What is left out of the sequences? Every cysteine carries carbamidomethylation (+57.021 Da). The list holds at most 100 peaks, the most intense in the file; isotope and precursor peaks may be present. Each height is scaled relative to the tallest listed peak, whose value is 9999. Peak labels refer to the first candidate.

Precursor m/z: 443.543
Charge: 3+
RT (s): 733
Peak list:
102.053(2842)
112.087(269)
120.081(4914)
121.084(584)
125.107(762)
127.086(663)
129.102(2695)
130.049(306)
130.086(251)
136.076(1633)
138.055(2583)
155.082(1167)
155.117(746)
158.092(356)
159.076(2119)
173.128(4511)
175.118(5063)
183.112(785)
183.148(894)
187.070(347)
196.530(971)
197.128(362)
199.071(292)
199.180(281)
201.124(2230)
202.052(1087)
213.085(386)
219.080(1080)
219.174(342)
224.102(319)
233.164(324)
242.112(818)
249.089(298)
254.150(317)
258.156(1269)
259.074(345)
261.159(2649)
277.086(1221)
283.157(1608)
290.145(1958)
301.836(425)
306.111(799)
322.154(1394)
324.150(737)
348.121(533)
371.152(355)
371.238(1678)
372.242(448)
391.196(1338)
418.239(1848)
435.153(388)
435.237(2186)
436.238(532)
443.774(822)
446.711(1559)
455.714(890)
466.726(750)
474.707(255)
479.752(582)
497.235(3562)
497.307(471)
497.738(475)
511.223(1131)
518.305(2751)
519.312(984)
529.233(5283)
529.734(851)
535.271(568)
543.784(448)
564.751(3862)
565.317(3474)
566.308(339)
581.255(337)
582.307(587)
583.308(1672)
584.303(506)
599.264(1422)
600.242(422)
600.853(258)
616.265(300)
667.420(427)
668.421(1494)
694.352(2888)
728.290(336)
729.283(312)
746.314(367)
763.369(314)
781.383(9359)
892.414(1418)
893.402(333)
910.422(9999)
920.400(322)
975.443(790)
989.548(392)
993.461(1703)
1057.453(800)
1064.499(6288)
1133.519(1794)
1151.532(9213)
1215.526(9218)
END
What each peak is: 175.12 -> y1 +R; 290.15 -> y2 +D; 418.24 -> y3 +K; 283.16 -> y4 2+ +F; 694.35 -> y5 +E; 781.38 -> y6 +S; 391.20 -> y6 2+; 910.42 -> y7 +E; 455.71 -> y7 2+; 1057.45 -> y8 +M[+15.9949]; 529.23 -> y8 2+; 564.75 -> y9 2+ +A; 1215.53 -> y10 +S; 201.12 -> b2 +LS; 158.09 -> y1-NH3; 763.37 -> y6-H2O; 892.41 -> y7-H2O; 893.40 -> y7-NH3; 446.71 -> y7-H2O 2+; 993.46 -> y8-CH4SO; 497.24 -> y8-CH4SO 2+; 1064.50 -> y9-CH4SO; 1151.53 -> y10-CH4SO; 599.26 -> y10-H2O 2+; 183.11 -> b2-H2O; 254.15 -> b3-H2O; 173.13 -> a2; 159.08 -> internal SA; 219.08 -> internal AM[+15.9949]; 249.09 -> internal M[+15.9949]E-CO; 259.07 -> internal M[+15.9949]E-H2O; 277.09 -> internal M[+15.9949]E; 306.11 -> internal SAM[+15.9949]; 348.12 -> internal AM[+15.9949]E; 435.15 -> internal SAM[+15.9949]E; 102.05 -> imm E; 112.09 -> imm R-NH3; 120.08 -> imm F; 121.08 -> imm F isotope; 497.74 -> y8-CH4SO 2+ isotope; 529.73 -> y8 2+ isotope
Match: LSAM[+15.9949]ESEFKDR (99%)
Theoretical neutral mass: 1327.6078 Da | Backbone bonds with an ion: 10 of 10 | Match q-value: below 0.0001 | Protein: Amidophosphoribosyltransferase (SMACR_04380, A0A8S8ZJQ4) | Location: 361-371 | Protein's organism: Sordaria macrospora | Order not fixed by the main ion series: none

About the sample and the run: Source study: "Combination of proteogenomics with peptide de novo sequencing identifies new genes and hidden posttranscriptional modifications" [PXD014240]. Organism(s): Sordaria macrospora. Experimental condition: strain: R19027 (wild type); genotype: wild type; genome: PRJNA391581; material: mycelium; time: 7 days; medium: BMM liquid medium; method: trypsin digestion, pH 8. Digestion of the proteins employed trypsin.